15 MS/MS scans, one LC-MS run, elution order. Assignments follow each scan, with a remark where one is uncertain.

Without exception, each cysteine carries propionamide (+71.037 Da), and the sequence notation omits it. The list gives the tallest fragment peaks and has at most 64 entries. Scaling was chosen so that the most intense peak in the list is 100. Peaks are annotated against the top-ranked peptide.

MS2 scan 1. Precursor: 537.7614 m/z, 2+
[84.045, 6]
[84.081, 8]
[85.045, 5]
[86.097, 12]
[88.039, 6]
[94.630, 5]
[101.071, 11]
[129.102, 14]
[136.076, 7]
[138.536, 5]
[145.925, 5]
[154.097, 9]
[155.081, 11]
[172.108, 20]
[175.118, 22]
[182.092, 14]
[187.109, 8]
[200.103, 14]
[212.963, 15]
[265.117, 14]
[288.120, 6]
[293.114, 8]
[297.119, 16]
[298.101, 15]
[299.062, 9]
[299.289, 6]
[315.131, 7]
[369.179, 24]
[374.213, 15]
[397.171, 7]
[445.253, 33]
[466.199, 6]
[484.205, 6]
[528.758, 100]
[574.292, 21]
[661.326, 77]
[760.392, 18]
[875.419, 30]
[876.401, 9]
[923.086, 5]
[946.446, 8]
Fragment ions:
imm E-H2O	84.045
imm D	88.039
a1	101.071
a2	172.108
y1	175.118
b2-H2O	182.092
VS internal	187.109
b2	200.103
SEA internal	288.120
b3-H2O	297.119
b3-NH3	298.101
b3	315.131
y4	374.213
b4-NH3	397.171
y5	445.253
b5-NH3	484.205
parent-H2O++	528.758
y6	574.292
y7	661.326
y8	760.392
y9	875.419
y10	946.446
Plausible peptides: {"QADVSEAGAAR": "99%"}
Formula: C42H71N15O18 | Calculated monoisotopic mass: 1073.5102 Da | Precursor mass error: -1.8 ppm | Protein: (3R)-3-hydroxyacyl-CoA dehydrogenase (HSD17B8, A0AAF6DLJ3) | Protein's organism: Bos taurus

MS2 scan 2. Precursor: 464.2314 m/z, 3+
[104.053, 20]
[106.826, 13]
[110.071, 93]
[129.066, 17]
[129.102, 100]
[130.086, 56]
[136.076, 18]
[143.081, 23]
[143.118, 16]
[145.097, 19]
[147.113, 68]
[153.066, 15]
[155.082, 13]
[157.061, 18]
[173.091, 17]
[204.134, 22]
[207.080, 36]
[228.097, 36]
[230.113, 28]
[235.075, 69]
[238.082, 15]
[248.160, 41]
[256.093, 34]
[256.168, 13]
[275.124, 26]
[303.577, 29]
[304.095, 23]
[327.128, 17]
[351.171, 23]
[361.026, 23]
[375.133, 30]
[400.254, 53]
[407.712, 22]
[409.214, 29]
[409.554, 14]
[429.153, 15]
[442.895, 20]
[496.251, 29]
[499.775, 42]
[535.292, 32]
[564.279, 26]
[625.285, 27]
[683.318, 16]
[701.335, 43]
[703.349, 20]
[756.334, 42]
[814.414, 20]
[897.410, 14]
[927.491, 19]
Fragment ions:
imm M	104.053
imm H	110.071
y1-H2O	129.102
y1-NH3	130.086
imm Y	136.076
AA internal	143.081
y1	147.113
a2	207.080
SAA internal	230.113
b2	235.075
y2	248.160
b3-H2O	304.095
y5++	351.171
b4-H2O	375.133
y6++	407.712
parent-CH4SO+++	442.895
y8++	499.775
y9++	535.292
y4	564.279
y5-H2O	683.318
y5	701.335
y6	814.414
Plausible peptides: {"M[+15.9949]SSAALIHH[+15.9949]YTK": "70%"}

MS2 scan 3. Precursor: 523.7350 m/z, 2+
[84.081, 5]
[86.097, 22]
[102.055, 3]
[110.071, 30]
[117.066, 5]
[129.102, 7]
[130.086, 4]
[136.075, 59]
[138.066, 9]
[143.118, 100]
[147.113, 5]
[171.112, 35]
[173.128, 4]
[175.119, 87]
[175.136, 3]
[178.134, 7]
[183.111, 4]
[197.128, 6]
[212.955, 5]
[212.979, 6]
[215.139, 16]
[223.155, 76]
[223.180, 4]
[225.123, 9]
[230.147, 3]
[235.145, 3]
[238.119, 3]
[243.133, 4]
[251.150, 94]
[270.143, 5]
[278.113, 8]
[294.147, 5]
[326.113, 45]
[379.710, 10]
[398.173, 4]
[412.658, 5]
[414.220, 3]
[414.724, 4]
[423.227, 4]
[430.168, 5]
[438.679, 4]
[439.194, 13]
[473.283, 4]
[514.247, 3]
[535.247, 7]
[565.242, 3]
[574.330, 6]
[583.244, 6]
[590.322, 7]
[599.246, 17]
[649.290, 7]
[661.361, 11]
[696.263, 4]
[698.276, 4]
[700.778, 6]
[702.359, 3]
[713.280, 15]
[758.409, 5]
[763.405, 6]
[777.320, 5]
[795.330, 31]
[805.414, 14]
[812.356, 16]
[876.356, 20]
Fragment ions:
imm K-NH3	84.081
y1-H2O	129.102
y1-NH3	130.086
imm Y	136.075
a2	143.118
y1	147.113
b2	171.112
y2-CH4SO	230.147
y2	294.147
y6-NH3++	430.168
y6++	438.679
b5	535.247
y4	599.246
y5-CH4SO	649.290
y5-NH3	696.263
y5	713.280
y6-CH4SO	812.356
y6	876.356
Plausible peptides: {"AVYNSW[+31.9898]M[+15.9949]K": "90%"}
Formula: C46H67N11O15S | Calculated monoisotopic mass: 1045.4539 Da | Precursor mass error: +1.5 ppm | Protein: Peroxisomal trans-2-enoyl-CoA reductase (PECR, A0AAA9TJG9) | Protein's organism: Bos taurus

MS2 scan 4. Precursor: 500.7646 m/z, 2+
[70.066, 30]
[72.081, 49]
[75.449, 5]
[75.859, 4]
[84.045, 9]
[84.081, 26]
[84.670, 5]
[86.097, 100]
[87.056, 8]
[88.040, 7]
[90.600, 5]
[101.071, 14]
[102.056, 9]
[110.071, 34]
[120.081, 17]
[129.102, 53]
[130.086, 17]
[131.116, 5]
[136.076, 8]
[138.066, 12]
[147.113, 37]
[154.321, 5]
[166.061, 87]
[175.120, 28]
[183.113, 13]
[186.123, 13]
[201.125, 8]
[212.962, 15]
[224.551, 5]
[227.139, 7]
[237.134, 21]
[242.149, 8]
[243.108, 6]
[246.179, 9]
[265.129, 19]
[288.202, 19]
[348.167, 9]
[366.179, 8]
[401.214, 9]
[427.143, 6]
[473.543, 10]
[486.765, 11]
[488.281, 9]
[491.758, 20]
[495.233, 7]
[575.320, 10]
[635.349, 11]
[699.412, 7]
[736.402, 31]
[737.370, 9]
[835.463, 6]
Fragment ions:
imm V	72.081
imm Q-NH3	84.045
imm K-NH3	84.081
imm N	87.056
imm Q	101.071
imm H	110.071
imm F	120.081
y1-H2O	129.102
y1-NH3	130.086
a1	138.066
y1	147.113
b1	166.061
VT-H2O internal	183.113
VT internal	201.125
a2	237.134
NQ internal	243.108
y2	246.179
b2	265.129
b3-H2O	348.167
b3	366.179
y4	488.281
parent-H2O++	491.758
b4-H2O	495.233
y5	635.349
y6	736.402
y7	835.463
Plausible peptides: {"[+27.9949]-HVTFNQVK": "90%"}
Formula: C45H69N13O13 | Calculated monoisotopic mass: 999.5138 Da | Precursor mass error: +0.9 ppm | Protein: Tryptophan--tRNA ligase, cytoplasmic (WARS1, P17248) | Protein's organism: Bos taurus

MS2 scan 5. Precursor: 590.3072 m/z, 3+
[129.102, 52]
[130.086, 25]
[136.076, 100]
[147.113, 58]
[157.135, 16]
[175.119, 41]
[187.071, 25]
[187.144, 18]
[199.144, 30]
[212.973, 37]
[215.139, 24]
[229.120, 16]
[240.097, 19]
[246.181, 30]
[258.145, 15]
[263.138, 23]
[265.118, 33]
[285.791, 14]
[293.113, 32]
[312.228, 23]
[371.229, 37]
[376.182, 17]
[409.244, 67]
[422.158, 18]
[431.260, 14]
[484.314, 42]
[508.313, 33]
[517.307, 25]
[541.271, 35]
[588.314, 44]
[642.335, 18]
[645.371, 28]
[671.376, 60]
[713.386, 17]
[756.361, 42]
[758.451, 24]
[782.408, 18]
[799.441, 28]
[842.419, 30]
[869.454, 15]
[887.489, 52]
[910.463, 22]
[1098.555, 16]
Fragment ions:
y1-H2O	129.102
y1-NH3	130.086
imm Y	136.076
y1	147.113
GE internal	187.071
y2	246.181
b2	258.145
YV internal	263.138
b3	371.229
y3	409.244
b4	484.314
y4	508.313
y5	671.376
b7	713.386
y6-NH3	782.408
y6	799.441
b8	842.419
y7-NH3	910.463
Plausible peptides: {"KEIIGN[+0.9840]GEQQYVYVK": "95%"}
Formula: C80H125N19O26 | Calculated monoisotopic mass: 1767.9043 Da | Precursor mass error: -2.6 ppm | Protein: Endoribonuclease LACTB2 (LACTB2, Q1LZ83) | Protein's organism: Bos taurus

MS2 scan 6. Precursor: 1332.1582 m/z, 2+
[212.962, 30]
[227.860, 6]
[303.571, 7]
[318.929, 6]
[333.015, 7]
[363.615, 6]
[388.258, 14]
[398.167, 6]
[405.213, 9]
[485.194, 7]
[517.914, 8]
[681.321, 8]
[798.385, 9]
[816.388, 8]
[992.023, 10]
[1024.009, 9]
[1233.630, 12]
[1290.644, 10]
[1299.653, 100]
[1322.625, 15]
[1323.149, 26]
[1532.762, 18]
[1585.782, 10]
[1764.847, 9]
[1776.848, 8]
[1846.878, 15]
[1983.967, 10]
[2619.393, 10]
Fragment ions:
y4	388.258
b4-H2O	398.167
b5-H2O	485.194
b8-H2O	798.385
y19++	1024.009
y11	1233.630
parent-CH4SO++	1299.653
parent-H2O++	1322.625
parent-NH3++	1323.149
y14	1532.762
b15	1585.782
y17	1846.878
Plausible peptides: {"GTEQSITVAQDEGIRPNTTM[+15.9949]EGLAK at M+1": "85%"}
Formula: C109H184N32O43S | Calculated monoisotopic mass: 2661.2916 Da | Protein: Acetyl-CoA acyltransferase 1 (ACAA1, Q3ZC41) | Protein's organism: Bos taurus

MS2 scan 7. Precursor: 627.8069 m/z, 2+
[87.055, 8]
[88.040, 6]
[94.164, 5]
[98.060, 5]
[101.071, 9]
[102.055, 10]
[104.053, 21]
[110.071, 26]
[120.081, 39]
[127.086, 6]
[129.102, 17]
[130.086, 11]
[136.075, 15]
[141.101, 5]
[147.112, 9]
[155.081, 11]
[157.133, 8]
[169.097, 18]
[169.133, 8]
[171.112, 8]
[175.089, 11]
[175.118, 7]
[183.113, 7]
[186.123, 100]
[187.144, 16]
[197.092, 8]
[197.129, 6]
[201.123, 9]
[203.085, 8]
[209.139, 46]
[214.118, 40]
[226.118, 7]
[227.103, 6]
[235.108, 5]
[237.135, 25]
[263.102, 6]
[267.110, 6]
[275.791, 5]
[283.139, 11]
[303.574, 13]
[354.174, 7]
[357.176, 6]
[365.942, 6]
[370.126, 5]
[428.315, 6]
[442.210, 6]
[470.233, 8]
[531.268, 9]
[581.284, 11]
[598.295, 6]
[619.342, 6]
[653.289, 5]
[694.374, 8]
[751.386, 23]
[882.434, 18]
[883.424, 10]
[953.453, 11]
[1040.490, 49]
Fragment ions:
a1	87.055
imm M	104.053
imm Y	136.075
GL internal	171.112
AM-CO internal	175.089
y1	175.118
a2	186.123
b2-NH3	197.092
AM internal	203.085
b2	214.118
b3-H2O	283.139
b4-H2O	354.174
y4	581.284
y5	694.374
y6	751.386
y7	882.434
y8	953.453
y9	1040.490
Plausible peptides: {"NVSAMGLYWGR at M+1": "99%"}
Formula: C56H84N16O15S | Calculated monoisotopic mass: 1252.6023 Da | Protein: Quinone oxidoreductase-like protein 2 (A6QQF5) | Protein's organism: Bos taurus

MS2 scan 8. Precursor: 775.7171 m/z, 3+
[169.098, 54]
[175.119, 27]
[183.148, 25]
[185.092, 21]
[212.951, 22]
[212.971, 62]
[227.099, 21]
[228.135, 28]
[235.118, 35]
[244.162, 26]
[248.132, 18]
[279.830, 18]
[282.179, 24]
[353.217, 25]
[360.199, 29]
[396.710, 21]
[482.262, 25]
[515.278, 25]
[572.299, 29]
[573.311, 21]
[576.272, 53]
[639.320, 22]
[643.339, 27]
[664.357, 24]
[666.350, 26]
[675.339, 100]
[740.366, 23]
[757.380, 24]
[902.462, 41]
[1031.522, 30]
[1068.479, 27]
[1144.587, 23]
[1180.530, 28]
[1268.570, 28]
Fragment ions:
y1	175.119
b2	235.118
y3	360.199
y5	576.272
y6	675.339
y8	902.462
y9	1031.522
y10	1144.587
b11	1180.530
Plausible peptides: {"HPSAVTACNLDLENLVTDANR at M+1": "90%"}
Formula: C96H158N30O35S | Calculated monoisotopic mass: 2323.1227 Da

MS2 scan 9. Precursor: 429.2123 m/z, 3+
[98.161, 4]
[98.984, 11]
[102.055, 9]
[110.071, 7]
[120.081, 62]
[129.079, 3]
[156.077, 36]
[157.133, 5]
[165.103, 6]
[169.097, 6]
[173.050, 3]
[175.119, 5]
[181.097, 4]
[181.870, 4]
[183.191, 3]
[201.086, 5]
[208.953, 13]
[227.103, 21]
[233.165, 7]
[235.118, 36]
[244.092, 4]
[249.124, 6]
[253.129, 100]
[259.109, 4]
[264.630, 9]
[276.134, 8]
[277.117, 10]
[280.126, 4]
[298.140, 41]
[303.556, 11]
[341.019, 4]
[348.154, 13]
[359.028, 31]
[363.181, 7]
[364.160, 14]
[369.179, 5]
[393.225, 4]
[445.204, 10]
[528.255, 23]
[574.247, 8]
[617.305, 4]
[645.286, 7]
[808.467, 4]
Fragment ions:
imm E	102.055
imm H	110.071
imm F	120.081
y1	156.077
AP internal	169.097
EA internal	201.086
PE internal	227.103
y2-H2O	235.118
a2	249.124
y2	253.129
b2-H2O	259.109
y4++	264.630
FQ internal	276.134
b2	277.117
EAP-H2O internal	280.126
EAP internal	298.140
b3	348.154
y3-NH3	364.160
b4	445.204
y4	528.255
b5	574.247
b6	645.286
Plausible peptides: {"FEAPEALFQPH": "99%"}
Formula: C61H84N14O17 | Calculated monoisotopic mass: 1284.6139 Da | Precursor mass error: +0.9 ppm | Protein: Actin-related protein 2 (ACTR2, A7MB62) | Protein's organism: Bos taurus

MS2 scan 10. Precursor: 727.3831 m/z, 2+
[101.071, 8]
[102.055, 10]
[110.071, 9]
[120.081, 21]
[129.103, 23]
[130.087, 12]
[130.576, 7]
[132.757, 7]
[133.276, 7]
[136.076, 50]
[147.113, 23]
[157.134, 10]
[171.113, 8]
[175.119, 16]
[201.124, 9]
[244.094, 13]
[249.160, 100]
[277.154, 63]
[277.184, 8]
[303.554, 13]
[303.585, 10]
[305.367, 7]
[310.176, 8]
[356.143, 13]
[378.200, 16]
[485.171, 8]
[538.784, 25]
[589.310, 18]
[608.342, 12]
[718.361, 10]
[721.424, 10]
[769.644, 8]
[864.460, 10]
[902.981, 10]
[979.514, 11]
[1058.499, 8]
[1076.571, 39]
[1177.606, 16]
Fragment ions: -
Plausible peptides: unidentified

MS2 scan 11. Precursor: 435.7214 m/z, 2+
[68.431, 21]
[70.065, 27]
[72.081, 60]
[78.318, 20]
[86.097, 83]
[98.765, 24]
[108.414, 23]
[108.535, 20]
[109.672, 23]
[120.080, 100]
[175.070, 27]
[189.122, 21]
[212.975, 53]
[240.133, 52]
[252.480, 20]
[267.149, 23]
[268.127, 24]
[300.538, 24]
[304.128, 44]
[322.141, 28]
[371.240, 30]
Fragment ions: -
Plausible peptides: not identified

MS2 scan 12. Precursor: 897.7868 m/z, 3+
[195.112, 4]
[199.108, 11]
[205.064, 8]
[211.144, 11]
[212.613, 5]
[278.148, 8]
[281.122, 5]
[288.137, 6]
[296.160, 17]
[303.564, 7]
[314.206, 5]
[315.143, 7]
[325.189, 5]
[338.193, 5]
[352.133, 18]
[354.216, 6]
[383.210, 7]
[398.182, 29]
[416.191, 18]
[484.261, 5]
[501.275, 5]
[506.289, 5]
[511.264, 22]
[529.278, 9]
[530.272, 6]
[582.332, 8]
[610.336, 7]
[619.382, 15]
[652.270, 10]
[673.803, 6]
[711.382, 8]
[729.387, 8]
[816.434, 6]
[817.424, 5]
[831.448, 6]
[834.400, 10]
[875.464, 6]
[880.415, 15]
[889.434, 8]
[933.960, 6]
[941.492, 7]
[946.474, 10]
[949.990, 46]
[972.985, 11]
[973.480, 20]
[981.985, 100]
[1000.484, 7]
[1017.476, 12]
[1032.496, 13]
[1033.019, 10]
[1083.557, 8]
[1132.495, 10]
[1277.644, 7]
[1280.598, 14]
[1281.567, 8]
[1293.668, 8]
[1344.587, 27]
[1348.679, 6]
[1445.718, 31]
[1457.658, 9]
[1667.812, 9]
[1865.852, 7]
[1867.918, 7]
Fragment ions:
PP internal	195.112
TP internal	199.108
PI internal	211.144
TPP-H2O internal	278.148
TPP internal	296.160
TIV internal	314.206
b3	315.143
b4-H2O	398.182
b4	416.191
a5	501.275
b5-H2O	511.264
b5	529.278
b6-H2O	610.336
y5-H2O	652.270
b7-H2O	711.382
b7	729.387
y14++	834.400
y7	880.415
y17-H2O++	972.985
y17-NH3++	973.480
y17++	981.985
y8	1017.476
y18++	1032.496
y9	1132.495
y11	1344.587
y12	1457.658
y14	1667.812
Plausible peptides: {"AGWTIVTPPTPIIPDDHPLWM[+31.9898]SSK": "20%", "AGWTIVTPPTPIIPDDHPLW[+31.9898]MSSK": "20%"}
The peaks do not settle the modification site.

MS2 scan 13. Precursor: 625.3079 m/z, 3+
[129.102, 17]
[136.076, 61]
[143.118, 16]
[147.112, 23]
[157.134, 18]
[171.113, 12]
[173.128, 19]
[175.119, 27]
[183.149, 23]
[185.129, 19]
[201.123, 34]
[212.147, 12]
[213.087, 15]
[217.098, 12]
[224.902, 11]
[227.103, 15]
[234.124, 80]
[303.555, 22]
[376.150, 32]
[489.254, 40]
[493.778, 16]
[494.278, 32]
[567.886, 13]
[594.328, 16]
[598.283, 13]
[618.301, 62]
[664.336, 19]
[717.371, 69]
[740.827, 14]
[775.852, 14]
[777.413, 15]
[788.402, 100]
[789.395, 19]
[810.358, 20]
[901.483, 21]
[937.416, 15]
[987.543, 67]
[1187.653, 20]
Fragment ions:
imm Y	136.076
AV-CO internal	143.118
IA-CO internal	157.134
AV internal	171.113
a2	173.128
y1	175.119
IA internal	185.129
b2	201.123
PD internal	213.087
YPD internal	376.150
y3	489.254
b5	598.283
y4	618.301
y5	717.371
y6	788.402
b7	810.358
y7	901.483
Plausible peptides: {"VTSFYPDYIAVEWQR": "99%"}
Formula: C89H124N20O25 | Calculated monoisotopic mass: 1872.9046 Da | Precursor mass error: -1.5 ppm | Protein: Ig-like domain-containing protein (A0A3Q1M3L6) | Protein's organism: Bos taurus

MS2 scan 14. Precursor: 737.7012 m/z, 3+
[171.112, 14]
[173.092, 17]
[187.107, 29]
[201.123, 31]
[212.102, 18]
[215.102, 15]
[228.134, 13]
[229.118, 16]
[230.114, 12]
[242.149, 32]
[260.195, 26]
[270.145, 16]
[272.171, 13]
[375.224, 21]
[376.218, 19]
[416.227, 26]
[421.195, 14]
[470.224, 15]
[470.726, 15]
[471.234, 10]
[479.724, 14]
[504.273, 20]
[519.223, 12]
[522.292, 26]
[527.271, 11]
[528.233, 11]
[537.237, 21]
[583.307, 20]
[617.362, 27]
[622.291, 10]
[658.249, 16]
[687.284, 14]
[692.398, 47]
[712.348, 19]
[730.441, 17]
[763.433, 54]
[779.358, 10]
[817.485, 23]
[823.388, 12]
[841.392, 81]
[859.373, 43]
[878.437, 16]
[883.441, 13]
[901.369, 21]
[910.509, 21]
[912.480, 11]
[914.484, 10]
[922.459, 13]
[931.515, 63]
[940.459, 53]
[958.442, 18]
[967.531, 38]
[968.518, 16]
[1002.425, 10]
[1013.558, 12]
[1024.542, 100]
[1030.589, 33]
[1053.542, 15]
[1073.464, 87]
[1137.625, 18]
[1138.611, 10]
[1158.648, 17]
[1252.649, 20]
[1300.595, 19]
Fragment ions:
LG internal	171.112
b2	173.092
DV-CO internal	187.107
DL-CO internal	201.123
DV internal	215.102
LGG internal	228.134
DL internal	229.118
AGL internal	242.149
y2	260.195
y3	375.224
b4	416.227
b9++	479.724
y4	522.292
b10-H2O++	528.233
b10++	537.237
y5-H2O	617.362
b12++	622.291
PGCDVD internal	658.249
y6	692.398
y7	763.433
b16-H2O++	779.358
b8	859.373
y8	910.509
b9	958.442
y9	967.531
y10	1024.542
b10	1073.464
y11	1137.625
y12	1252.649
b13	1300.595
Plausible peptides: {"ATSRPGCDVDLGGFAGLFDLK at M+1": "99%"}
Formula: C97H152N26O31S | Calculated monoisotopic mass: 2209.0838 Da | Protein: Trifunctional purine biosynthetic protein adenosine-3 (GART, Q59A32) | Protein's organism: Bos taurus

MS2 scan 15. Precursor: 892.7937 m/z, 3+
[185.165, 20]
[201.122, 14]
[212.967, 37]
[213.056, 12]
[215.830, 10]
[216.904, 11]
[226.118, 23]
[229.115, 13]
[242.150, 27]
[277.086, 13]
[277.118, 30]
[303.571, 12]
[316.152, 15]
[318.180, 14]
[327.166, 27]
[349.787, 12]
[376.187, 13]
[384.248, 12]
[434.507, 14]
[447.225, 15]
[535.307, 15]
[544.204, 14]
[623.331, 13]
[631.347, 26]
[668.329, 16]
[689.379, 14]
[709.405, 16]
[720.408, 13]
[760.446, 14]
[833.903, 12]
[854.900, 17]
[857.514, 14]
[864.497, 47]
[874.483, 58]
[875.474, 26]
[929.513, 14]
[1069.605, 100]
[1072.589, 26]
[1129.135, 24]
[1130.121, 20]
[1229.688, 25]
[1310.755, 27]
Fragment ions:
LGA internal	242.150
EVS internal	316.152
b3	318.180
FEV internal	376.187
b4	447.225
y9++	535.307
y5	631.347
y7	857.514
y9	1069.605
y12	1310.755
Plausible peptides: {"GLFEVSEVEM[+15.9949]DLGAIPDLLHLAYK at M+1": "90%"}
Formula: C122H191N27O38S | Calculated monoisotopic mass: 2674.3564 Da | Protein: RAB3 GTPase activating non-catalytic protein subunit 2 (RAB3GAP2, A0AAA9T768) | Protein's organism: Bos taurus

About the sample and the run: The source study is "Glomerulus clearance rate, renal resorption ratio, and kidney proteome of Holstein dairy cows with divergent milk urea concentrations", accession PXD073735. Species: Bos taurus. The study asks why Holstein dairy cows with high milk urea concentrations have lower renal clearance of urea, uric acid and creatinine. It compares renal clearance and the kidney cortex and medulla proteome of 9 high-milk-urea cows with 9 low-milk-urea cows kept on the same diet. The sample: strain: German Holstein; material: kidney cortex and medulla; medium: total mixed ration, 15% crude protein. Digestion of the proteins employed trypsin. The instrument was Q Exactive HF.